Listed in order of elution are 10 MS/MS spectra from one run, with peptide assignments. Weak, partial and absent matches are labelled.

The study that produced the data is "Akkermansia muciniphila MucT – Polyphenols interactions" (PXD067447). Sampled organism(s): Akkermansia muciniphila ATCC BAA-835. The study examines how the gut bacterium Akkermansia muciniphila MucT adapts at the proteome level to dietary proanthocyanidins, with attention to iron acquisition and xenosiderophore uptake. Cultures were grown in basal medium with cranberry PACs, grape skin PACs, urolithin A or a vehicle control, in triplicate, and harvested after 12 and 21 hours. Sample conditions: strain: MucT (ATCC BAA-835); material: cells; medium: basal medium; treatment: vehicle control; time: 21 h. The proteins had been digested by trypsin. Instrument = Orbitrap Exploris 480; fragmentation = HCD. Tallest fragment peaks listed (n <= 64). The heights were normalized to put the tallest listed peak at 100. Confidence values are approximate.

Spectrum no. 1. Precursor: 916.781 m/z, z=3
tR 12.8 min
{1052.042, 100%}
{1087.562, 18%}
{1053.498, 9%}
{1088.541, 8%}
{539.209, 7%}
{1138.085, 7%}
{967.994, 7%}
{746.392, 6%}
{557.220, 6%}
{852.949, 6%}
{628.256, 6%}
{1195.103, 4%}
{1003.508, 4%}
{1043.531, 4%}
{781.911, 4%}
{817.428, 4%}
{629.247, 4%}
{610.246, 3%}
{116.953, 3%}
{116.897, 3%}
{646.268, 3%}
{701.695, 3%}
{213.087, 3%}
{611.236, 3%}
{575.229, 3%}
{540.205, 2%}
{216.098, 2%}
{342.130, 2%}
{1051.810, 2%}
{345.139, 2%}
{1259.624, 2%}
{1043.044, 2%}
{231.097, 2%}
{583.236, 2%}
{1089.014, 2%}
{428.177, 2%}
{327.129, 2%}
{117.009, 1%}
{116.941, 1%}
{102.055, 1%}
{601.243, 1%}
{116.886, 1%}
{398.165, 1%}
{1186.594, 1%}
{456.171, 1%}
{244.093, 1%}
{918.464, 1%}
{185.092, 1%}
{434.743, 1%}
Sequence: ETENTAPATEAAAPAQAQQPATGGRGPR
Match confidence: 90%
Other possibilities: none close
Molecular formula: C112H182N38O43; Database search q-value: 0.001; Order taken from the database: E1-T2, T9-E10, P14-Q19, P20-R28
Explained peaks: 102.055 a1; 213.087 b2-18; 216.098 int. NT; 231.097 b2; 244.093 int. EN; 327.129 int. TEN-18; 342.130 b3-18; 345.139 int. TEN; 434.743 y9^2; 456.171 b4-18; 557.220 b5-18; 575.229 b5; 628.256 b6-18; 629.247 b6-17; 646.268 b6; 746.392 y15^2; 781.911 y16^2; 817.428 y17^2; 852.949 y18^2; 967.994 y20^2; 1003.508 y21^2; 1043.531 y22-17^2; 1052.042 y22^2; 1087.562 y23^2; 1138.085 y24^2; 1186.594 y25-17^2; 1195.103 y25^2; 1259.624 y26^2

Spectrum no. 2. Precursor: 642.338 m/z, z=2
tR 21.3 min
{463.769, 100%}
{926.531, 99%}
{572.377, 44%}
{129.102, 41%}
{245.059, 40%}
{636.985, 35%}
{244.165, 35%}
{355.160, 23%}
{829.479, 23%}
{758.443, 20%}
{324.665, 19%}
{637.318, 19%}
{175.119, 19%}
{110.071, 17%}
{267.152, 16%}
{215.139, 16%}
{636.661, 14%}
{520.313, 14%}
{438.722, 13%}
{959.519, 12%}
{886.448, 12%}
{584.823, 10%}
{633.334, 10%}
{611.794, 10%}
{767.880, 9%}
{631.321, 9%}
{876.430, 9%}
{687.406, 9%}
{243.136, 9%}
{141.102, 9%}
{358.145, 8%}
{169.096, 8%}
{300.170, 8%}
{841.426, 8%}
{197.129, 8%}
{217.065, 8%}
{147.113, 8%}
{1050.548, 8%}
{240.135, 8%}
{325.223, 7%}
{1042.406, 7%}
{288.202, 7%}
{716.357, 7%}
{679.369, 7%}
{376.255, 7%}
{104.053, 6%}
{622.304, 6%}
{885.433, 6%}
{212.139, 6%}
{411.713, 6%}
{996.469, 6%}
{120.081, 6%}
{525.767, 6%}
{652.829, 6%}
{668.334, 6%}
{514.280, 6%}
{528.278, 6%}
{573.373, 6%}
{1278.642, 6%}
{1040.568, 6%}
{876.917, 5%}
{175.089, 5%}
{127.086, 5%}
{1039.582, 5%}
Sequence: (+26.02)-CDLPAADPVKTK
Match confidence: 80%
Other possibilities: none close
Explained peaks: 129.102 y1-18; 141.102 int. PA-28; 147.113 y1; 169.096 int. PA; 197.129 int. PV; 217.065 a2; 240.135 int. PAA; 245.059 b2; 325.223 int. PVK; 355.160 int. PAAD; 358.145 b3; 376.255 y3; 463.769 y9^2; 520.313 y10^2; 572.377 y5; 633.334 prec-18^2; 687.406 y6; 758.443 y7; 829.479 y8; 926.531 y9

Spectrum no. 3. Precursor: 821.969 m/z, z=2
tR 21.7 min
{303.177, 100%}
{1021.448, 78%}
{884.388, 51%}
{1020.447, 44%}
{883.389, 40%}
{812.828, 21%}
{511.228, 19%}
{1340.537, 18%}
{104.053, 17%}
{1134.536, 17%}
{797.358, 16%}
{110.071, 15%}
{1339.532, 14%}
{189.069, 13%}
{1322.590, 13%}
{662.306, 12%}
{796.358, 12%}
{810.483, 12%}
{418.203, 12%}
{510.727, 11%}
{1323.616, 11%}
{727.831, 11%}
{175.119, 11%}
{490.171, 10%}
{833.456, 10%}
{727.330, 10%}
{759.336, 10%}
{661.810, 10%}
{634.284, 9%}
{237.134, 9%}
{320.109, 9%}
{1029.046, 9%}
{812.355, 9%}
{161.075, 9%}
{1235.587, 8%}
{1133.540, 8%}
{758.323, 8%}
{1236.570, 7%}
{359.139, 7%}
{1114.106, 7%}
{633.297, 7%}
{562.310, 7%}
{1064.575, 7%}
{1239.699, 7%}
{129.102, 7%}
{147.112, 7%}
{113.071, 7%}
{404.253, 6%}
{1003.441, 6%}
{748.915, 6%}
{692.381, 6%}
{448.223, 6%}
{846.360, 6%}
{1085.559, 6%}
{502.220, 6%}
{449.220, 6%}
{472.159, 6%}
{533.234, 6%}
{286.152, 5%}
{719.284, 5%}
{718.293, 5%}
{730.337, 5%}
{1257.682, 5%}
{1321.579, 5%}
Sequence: TRKPVLDC(+71.04)IAASGLK
Match confidence: 35%
Other possibilities: none close
Explained peaks: 129.102 y1-18; 147.112 y1; 404.253 y4; 692.381 b13^2; 748.915 b14^2; 810.483 b7; 833.456 y8; 1239.699 b11; 1257.682 y12

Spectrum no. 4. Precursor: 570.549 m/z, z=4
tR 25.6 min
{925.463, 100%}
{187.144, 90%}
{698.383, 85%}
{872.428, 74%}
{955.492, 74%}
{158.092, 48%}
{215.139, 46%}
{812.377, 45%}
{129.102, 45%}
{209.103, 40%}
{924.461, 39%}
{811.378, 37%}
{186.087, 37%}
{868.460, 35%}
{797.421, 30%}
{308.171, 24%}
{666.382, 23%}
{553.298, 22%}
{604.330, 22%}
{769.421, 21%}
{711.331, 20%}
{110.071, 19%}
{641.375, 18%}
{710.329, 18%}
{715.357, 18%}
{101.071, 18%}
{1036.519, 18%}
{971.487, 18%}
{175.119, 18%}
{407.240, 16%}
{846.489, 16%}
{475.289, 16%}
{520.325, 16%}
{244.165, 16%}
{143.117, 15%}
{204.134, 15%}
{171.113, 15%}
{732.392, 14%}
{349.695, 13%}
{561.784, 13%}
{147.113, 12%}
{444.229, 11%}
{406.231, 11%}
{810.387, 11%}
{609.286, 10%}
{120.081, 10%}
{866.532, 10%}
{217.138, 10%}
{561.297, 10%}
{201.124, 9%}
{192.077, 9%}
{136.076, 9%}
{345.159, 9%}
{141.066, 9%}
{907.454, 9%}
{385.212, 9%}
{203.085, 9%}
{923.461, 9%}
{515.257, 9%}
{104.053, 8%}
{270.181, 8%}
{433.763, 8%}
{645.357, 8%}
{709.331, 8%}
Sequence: AHVVLPFHKEMDAAQESALGK selected as M+1
Match confidence: 99%
Other possibilities: none close
Molecular formula: C101H160N28O30S; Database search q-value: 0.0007; Order taken from the database: A1-H2, P6-A14, S17-L19
Explained peaks: 101.071 imm Q; 104.053 imm M; 110.071 imm H; 120.081 imm F; 129.102 y1-18; 147.113 y1; 204.134 y2; 209.103 b2; 308.171 b3; 407.240 b4; 475.289 y5; 520.325 b5; 604.330 y6; 715.357 y7-17; 732.392 y7; 971.487 y10-18

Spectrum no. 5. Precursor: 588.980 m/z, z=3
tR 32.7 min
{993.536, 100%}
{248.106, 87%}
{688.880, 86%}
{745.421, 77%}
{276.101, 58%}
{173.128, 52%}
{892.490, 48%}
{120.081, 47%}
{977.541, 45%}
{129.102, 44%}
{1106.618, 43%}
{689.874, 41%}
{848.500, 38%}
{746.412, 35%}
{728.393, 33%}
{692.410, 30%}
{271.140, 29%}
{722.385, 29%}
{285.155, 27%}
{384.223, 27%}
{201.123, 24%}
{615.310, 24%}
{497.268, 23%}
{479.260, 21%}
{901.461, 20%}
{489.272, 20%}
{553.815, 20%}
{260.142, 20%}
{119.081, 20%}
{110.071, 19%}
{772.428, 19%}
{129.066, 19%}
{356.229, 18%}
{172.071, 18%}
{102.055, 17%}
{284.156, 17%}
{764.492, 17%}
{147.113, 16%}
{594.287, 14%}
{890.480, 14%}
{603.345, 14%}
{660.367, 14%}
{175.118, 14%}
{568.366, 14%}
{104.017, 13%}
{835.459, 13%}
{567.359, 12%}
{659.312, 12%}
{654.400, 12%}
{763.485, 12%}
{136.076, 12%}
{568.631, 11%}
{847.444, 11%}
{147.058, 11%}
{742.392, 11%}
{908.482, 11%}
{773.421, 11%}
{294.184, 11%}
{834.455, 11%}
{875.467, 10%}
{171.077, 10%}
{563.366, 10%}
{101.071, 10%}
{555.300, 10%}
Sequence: TC(+71.04)IGNVITGIKDGQFK
Match confidence: 75%
Other possibilities: none close
Explained peaks: 101.071 imm Q; 120.081 imm F; 129.102 y1-18; 147.113 y1; 172.071 int. GN; 248.106 a2; 271.140 int. GNV; 276.101 b2; 285.155 int. IGN; 294.184 y2; 384.223 int. IGNV; 479.260 y4; 497.268 y9^2; 553.815 y10^2; 555.300 y15^3; 594.287 y5; 603.345 y11^2; 659.312 b6; 660.367 y12^2; 688.880 y13^2; 722.385 y6; 745.421 y14^2; 835.459 y7; 875.467 y8-17; 892.490 y8; 993.536 y9; 1106.618 y10

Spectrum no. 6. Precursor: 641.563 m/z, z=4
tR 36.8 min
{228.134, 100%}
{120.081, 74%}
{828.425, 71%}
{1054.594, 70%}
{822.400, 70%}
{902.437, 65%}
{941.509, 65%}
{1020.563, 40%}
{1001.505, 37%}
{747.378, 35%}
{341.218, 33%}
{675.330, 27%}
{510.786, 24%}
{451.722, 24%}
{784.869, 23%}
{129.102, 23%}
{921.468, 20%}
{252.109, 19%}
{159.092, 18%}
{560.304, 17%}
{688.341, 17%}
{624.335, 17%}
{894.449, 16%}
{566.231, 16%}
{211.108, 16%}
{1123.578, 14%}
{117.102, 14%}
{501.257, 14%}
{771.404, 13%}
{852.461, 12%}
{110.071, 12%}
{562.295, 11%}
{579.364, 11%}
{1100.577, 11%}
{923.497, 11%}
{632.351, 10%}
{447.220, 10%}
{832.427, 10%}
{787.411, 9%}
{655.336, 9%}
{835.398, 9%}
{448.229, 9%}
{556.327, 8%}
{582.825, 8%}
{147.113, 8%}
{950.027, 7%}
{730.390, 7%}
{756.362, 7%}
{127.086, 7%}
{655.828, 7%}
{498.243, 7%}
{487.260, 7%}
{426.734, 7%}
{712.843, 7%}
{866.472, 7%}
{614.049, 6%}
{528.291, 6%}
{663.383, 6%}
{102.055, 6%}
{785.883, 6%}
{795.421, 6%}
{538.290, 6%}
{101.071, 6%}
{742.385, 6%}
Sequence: no peptide assigned

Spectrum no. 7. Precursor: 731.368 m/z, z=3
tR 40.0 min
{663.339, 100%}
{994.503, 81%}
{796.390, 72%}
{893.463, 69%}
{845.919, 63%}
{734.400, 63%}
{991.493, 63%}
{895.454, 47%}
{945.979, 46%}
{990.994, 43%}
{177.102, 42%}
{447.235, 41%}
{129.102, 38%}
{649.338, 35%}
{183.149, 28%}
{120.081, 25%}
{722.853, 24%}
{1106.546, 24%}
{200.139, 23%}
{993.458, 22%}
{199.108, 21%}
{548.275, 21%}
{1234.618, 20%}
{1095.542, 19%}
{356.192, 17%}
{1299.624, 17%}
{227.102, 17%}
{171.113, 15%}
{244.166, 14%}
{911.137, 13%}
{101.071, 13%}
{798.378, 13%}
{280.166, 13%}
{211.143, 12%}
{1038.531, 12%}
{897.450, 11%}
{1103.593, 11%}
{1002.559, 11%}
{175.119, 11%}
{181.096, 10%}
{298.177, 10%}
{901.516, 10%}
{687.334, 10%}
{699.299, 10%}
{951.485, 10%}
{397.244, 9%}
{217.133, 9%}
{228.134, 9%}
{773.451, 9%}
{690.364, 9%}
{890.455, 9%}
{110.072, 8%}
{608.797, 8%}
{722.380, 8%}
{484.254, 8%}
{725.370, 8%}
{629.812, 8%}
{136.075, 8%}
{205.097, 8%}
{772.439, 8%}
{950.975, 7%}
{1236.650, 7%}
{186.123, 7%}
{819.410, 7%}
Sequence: GFPTVVFADASGKPFGGFVGGR, carrying a sodium ion in place of a proton (+21.982 Da) at an undetermined site
Match confidence: 90%
Other possibilities: none close
Explained peaks: 120.081 imm F; 171.113 int. PT-28; 175.119 y1; 177.102 a2; 181.096 int. PT-18; 186.123 int. GK; 199.108 int. PT; 205.097 b2; 280.166 int. PTV-18; 298.177 int. PTV; 397.244 int. PTVV; 447.235 y9^2; 484.254 b5-18; 649.338 y7; 663.339 y20^3; 687.334 y14^2; 722.853 y15^2; 725.370 prec-18^3; 796.390 y16^2; 845.919 y17^2; 893.463 y9; 895.454 y18^2; 945.979 y19^2; 994.503 y20^2; 1236.650 y13; 1299.624 b13

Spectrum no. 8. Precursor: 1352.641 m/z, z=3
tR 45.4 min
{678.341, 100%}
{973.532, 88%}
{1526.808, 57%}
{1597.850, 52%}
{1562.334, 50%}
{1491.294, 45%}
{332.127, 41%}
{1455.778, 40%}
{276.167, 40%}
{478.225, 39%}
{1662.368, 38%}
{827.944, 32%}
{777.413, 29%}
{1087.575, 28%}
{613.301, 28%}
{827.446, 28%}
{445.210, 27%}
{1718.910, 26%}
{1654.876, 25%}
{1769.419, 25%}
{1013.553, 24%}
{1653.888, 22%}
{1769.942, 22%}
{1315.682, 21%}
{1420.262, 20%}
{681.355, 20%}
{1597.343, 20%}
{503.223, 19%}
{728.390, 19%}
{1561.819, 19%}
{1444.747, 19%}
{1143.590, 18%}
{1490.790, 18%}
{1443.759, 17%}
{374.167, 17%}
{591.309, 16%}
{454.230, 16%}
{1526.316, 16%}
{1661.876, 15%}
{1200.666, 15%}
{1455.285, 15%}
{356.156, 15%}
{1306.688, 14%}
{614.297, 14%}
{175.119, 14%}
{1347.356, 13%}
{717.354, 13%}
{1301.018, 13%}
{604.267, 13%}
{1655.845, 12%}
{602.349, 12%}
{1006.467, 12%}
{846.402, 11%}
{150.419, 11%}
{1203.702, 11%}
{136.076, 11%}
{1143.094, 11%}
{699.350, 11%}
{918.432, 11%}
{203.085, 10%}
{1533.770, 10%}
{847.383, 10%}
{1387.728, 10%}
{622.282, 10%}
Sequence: MAELPAP(+15.99)QSSVDGDITTYDYQCPLGADLNPVVSISDTR selected as M+1
Match confidence: 85%
Other possibilities: none close
Molecular formula: C173H272N44O64S2; Order taken from the database: M1-A2, P5-A6, P7-C22, P23-L24, G25-A26, P30-V31, S35-D36
Explained peaks: 136.076 imm Y; 175.119 y1; 203.085 b2; 276.167 y2; 332.127 b3; 374.167 y3-17; 445.210 b4; 454.230 int. PLGAD; 478.225 y4; 591.309 y5; 613.301 b6; 678.341 y6; 777.413 y7; 827.446 y16^2; 827.944 y16^2 M+1; 973.532 y9; 1087.575 y10; 1200.666 y11; 1315.682 y12; 1443.759 y14; 1653.888 y16

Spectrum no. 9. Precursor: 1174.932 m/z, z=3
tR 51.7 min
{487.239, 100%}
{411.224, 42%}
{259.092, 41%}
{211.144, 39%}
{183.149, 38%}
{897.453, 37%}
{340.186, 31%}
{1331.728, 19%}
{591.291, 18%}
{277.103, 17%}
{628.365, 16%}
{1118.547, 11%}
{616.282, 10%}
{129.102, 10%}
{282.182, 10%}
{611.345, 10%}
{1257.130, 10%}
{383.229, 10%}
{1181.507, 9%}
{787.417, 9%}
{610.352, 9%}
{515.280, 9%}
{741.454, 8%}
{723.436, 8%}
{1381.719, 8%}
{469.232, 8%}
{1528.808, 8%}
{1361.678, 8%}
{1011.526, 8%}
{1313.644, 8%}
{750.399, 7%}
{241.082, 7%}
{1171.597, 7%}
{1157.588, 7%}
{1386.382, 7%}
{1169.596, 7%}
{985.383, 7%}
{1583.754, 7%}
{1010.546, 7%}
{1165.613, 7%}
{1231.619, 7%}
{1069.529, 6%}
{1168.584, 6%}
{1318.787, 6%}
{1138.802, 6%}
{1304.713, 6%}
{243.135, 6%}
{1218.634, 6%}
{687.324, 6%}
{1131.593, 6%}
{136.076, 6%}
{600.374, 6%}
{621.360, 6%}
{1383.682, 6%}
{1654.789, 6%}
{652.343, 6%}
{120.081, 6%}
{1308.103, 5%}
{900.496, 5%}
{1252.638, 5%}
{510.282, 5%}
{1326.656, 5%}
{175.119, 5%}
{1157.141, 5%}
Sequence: ISSINLIPEHNIPVIFDDSYEDIPLAEPIEE selected as M+1
Match confidence: 90%
Other possibilities: none close
Molecular formula: C160H245N35O54; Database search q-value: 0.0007; Order taken from the database: I1-N5, P8-N11, P13-D22, P28-I29
Explained peaks: 120.081 imm F; 136.076 imm Y; 183.149 int. IP-28; 211.144 int. IP; 243.135 int. IE; 259.092 y2-18; 277.103 y2; 282.182 int. PLA; 340.186 int. IPE; 383.229 b4-18; 411.224 int. PLAE; 469.232 y4-18; 487.239 y4; 515.280 b5; 591.291 int. PEHNI; 600.374 a6; 610.352 b6-18; 611.345 b6-17; 616.282 y5; 621.360 int. PLAEPI; 628.365 b6; 687.324 y6; 723.436 b7-18; 741.454 b7; 897.453 y8; 1010.546 y9; 1168.584 prec-18^3; 1218.634 b11; 1331.728 b12; 1361.678 b24^2

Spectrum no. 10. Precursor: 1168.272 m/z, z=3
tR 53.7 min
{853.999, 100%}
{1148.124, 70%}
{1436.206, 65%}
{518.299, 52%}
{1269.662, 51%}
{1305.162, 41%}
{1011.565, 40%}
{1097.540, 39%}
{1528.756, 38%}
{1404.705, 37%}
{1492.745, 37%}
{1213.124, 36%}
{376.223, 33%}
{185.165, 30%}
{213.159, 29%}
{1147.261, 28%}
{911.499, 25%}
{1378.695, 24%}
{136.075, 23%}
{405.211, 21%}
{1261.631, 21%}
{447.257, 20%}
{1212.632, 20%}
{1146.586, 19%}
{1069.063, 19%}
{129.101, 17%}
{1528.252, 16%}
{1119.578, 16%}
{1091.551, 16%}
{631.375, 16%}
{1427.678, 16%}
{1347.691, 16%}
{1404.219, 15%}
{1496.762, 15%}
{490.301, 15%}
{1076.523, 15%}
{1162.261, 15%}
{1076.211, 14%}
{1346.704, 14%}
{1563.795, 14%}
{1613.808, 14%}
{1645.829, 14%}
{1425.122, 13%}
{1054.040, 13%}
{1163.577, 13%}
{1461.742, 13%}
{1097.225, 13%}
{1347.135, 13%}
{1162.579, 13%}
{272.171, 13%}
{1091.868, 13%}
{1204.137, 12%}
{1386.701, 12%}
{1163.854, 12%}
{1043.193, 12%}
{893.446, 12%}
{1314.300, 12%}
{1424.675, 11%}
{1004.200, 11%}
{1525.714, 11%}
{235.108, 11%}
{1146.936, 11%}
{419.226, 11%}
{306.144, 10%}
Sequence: IVYAAIDM(+15.99)ANEGTDSIDPLEVITRAIENAKPR selected as M+1
Match confidence: 90%
Other possibilities: none close
Molecular formula: C151H249N41O52S; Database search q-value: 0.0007; Order taken from the database: I1-V2, G12-T13, S15-I16, P18-K30, P31-R32
Explained peaks: 136.075 imm Y; 185.165 a2; 213.159 b2; 235.108 int. YA; 272.171 y2; 306.144 int. YAA; 376.223 b3; 405.211 int. VYAA; 419.226 int. YAAI; 447.257 b4; 490.301 a5; 518.299 b5; 631.375 b6; 853.999 y15^2; 893.446 b8; 911.499 y16^2; 1011.565 y18^2; 1069.063 y19^2; 1148.124 y21^2; 1162.261 prec-17^3; 1204.137 y22-17^2; 1212.632 y22^2; 1213.124 y22^2 M+1; 1269.662 y23^2; 1305.162 y24^2; 1378.695 y25^2; 1427.678 y26-17^2; 1436.206 y26^2; 1492.745 y27^2; 1528.252 y28^2; 1528.756 y28^2 M+1; 1563.795 y29^2